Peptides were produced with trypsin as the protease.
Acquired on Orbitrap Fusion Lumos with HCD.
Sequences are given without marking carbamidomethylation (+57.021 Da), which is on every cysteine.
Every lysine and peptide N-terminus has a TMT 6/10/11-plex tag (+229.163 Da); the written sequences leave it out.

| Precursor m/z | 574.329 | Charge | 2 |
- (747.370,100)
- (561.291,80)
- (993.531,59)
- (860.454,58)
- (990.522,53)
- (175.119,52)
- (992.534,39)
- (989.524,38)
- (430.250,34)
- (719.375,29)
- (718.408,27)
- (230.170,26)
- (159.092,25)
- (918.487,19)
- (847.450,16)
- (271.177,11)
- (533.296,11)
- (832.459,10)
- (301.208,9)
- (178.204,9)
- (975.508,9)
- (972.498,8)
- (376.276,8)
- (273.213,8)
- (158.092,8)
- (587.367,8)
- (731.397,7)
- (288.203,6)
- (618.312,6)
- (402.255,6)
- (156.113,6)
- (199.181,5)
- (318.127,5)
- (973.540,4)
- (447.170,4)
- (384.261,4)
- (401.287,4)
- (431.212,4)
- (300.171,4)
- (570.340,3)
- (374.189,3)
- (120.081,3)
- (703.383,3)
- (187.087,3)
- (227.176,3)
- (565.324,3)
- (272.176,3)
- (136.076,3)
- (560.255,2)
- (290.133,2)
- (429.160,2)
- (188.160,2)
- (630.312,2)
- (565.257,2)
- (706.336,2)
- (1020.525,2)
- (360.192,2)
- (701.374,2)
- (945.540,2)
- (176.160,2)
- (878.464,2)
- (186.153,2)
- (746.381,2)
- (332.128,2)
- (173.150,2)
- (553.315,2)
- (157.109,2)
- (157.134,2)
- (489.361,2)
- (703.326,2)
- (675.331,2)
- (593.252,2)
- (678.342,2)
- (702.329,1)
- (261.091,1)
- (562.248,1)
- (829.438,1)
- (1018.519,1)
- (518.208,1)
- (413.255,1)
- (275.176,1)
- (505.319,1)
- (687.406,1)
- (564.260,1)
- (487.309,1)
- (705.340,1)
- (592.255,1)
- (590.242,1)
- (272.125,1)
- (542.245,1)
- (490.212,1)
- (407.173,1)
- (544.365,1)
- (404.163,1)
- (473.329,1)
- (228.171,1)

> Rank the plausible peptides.
AEMWLIR
Confidence: very high

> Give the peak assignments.
175.119 -> y1 +R, 288.203 -> y2 +I, 401.287 -> y3 +L, 587.367 -> y4 +W, 718.408 -> y5 +M, 847.450 -> y6 +E, 301.208 -> b1 +A, 430.250 -> b2 +E, 561.291 -> b3 +M, 747.370 -> b4 +W, 860.454 -> b5 +L, 973.540 -> b6 +I, 157.109 -> y1-H2O, 158.092 -> y1-NH3, 271.177 -> y2-NH3, 384.261 -> y3-NH3, 570.340 -> y4-NH3, 829.438 -> y6-H2O, 273.213 -> a1, 402.255 -> a2, 533.296 -> a3, 719.375 -> a4, 832.459 -> a5, 945.540 -> a6, 565.324 -> parent-H2O++, 199.181 -> int. LI-CO, 227.176 -> int. LI, 261.091 -> int. EM, 272.176 -> int. WL-CO, 290.133 -> int. MW-CO, 300.171 -> int. WL, 318.127 -> int. MW, 413.255 -> int. WLI, 429.160 -> int. EMW-H2O, 431.212 -> int. MWL, 447.170 -> int. EMW, 560.255 -> int. EMWL, 159.092 -> Imm-W, 230.170 -> cleaved tag

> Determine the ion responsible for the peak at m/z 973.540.
m/z 973.540 is due to b6, that is, the first 6 residues (AEMWLI), charge 1+.

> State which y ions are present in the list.
y1, y2, y3, y4, y5 and y6.

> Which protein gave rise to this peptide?
UDP-glucuronosyltransferase 2B17 (Ugt2b17, P17717), residues 254 to 260 (shared; other genes: 4).